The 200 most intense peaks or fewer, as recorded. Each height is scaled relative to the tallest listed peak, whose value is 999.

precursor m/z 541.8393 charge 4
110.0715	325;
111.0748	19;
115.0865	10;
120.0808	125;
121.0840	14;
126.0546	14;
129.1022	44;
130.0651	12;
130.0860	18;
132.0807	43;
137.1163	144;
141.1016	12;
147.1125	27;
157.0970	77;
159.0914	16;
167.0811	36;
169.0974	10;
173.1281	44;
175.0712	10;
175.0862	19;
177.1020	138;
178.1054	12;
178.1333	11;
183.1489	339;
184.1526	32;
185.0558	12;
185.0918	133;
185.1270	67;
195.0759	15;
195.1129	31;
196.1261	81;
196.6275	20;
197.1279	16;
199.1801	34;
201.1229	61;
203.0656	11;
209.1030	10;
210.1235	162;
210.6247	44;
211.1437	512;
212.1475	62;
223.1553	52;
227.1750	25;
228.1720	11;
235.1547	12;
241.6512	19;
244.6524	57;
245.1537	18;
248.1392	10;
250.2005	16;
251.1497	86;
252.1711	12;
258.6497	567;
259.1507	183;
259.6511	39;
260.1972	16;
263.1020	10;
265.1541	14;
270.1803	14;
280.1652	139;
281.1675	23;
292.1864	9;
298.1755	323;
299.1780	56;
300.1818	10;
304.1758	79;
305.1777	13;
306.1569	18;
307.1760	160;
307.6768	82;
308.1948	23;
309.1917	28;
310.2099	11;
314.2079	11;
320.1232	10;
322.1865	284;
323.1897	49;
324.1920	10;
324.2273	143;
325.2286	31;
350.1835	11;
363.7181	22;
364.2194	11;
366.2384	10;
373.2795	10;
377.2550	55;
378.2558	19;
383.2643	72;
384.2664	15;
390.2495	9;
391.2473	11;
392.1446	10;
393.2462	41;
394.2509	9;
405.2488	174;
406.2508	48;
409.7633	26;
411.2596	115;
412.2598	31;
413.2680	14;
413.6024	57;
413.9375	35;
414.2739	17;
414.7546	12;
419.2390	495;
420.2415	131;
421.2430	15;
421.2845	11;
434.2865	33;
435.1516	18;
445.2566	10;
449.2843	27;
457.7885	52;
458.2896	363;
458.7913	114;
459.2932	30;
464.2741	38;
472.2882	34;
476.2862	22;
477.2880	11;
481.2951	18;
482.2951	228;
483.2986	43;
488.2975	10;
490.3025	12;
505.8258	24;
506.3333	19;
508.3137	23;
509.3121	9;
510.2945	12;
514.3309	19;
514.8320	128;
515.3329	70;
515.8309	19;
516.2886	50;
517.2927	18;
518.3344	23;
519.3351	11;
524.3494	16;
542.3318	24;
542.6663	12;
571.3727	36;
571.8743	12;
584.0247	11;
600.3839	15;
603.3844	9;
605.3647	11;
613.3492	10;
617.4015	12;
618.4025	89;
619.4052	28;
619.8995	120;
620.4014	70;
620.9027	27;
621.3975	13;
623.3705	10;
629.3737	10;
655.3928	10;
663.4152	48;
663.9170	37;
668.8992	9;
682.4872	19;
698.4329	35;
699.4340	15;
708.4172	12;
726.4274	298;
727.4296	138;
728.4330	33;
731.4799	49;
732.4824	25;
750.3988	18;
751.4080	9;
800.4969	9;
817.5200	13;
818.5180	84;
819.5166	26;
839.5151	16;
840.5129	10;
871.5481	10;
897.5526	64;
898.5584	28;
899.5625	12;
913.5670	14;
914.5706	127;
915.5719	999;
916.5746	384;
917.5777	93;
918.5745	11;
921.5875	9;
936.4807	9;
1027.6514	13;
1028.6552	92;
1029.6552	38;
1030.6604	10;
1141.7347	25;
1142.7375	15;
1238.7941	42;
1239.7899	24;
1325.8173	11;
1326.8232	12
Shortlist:
- HLAPPPLLSPLLPSIK(+8.01)PTVR(+10.01), 0.99
Chemical formula: C90[13C]12H172N20[15N]6O24 | Calculated monoisotopic mass: 2163.3262 Da | Error: +0.9 ppm | Bonds covered: 15 of 19 | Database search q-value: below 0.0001 | Protein: Mediator of DNA damage checkpoint protein 1 (MDC1, Q14676) | Residues: 1060-1079 | Precursor neutral mass: 2163.328 Da | Order not fixed by the main ion series: H1-L2, S14-I15, P17-V19
Fragment annotation:
y1: 185.1270
y4: 482.2951
y4 2+: 241.6512
y5: 618.4025
y7: 818.5180
y7 2+: 409.7633
y8: 915.5719
y8 2+: 458.2896
y9: 1028.6552
y9 2+: 514.8320
y10: 1141.7347
y10 2+: 571.3727
y11: 1238.7941
y11 2+: 619.8995
y11 3+: 413.6024
y12: 1325.8173
y12 2+: 663.4152
b2: 251.1497
b3: 322.1865
b4: 419.2390
b4 2+: 210.1235
b5: 516.2886
b5 2+: 258.6497
b6: 613.3492
b6 2+: 307.1760
b7: 726.4274
b7 2+: 363.7181
b8: 839.5151
y8-H2O 2+: 449.2843
y9-H2O 2+: 505.8258
y17-NH3 2+: 913.5670
b3-H2O: 304.1758
b7-H2O: 708.4172
a2: 223.1553
a4: 391.2473
a5: 488.2975
a7: 698.4329
int. AP-CO: 141.1016
int. SP-CO: 157.0970
int. SP-H2O: 167.0811
int. AP: 169.0974
int. LS-CO: 173.1281
int. PL-CO: 183.1489
int. SP: 185.0918
int. PP: 195.1129
int. LL-CO: 199.1801
int. LS: 201.1229
int. PL: 211.1437
int. LL: 227.1750
int. IK(+8.01): 250.2005
int. LSP-H2O: 280.1652
int. LSP: 298.1755
int. PPL: 308.1948
int. LLS: 314.2079
int. PLL: 324.2273
int. PPPL: 405.2488
int. PLLS: 411.2596
int. PSIK(+8.01): 434.2865
int. PPLLS: 508.3137
int. PPPLL: 518.3344
int. PPPLLS: 605.3647
int. PLLSPL: 621.3975
H immonium: 110.0715
H immonium iso1: 111.0748
int. PL-CO iso1: 184.1526
b4 2+ iso1: 210.6247
int. PL iso1: 212.1475
b5 2+ iso1: 259.1507
b5 2+ iso2: 259.6511
int. LSP-H2O iso1: 281.1675
int. LSP iso1: 299.1780
int. LSP iso2: 300.1818
b3-H2O iso1: 305.1777
b6 2+ iso1: 307.6768
b3 iso1: 323.1897
b3 iso2: 324.1920
int. PLL iso1: 325.2286
b7 2+ iso1: 364.2194
int. PPPL iso1: 406.2508
int. PLLS iso1: 412.2598
y11 3+ iso1: 413.9375
y11 3+ iso2: 414.2739
b4 iso1: 420.2415
b4 iso2: 421.2430
y8 2+ iso1: 458.7913
y8 2+ iso2: 459.2932
y4 iso1: 483.2986
int. PPLLS iso1: 509.3121
y9 2+ iso1: 515.3329
y9 2+ iso2: 515.8309
b5 iso1: 517.2927
int. PPPLL iso1: 519.3351
y10 2+ iso1: 571.8743
y5 iso1: 619.4052
y11 2+ iso1: 620.4014
y11 2+ iso2: 620.9027
y12 2+ iso1: 663.9170
a7 iso1: 699.4340
b7 iso1: 727.4296
b7 iso2: 728.4330
y7 iso1: 819.5166
b8 iso1: 840.5129
y8 iso1: 916.5746
y8 iso2: 917.5777
y8 iso3: 918.5745
y9 iso1: 1029.6552
y9 iso2: 1030.6604
y10 iso1: 1142.7375
y11 iso1: 1239.7899
y12 iso1: 1326.8232

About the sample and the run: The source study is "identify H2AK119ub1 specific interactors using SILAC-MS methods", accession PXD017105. Sample species: Homo sapiens. The study seeks nuclear proteins that bind specifically to nucleosomes carrying H2A lysine 119 monoubiquitination. Immobilised unmodified H2A or H2AK119ub1 mononucleosomes were incubated with SILAC light or heavy 293T nuclear extracts, and the pull-downs were combined and analysed in forward and label-swapped reverse experiments, each in duplicate. The sample: strain: HEK293T; material: nuclear extract pull-down; extract: mononucleosome pull-down, in-gel digest; bait: H2AK119ub1 mononucleosome and unmodified H2A mononucleosome mixed. The protease here was trypsin. Instrument = Q Exactive; fragmentation = HCD.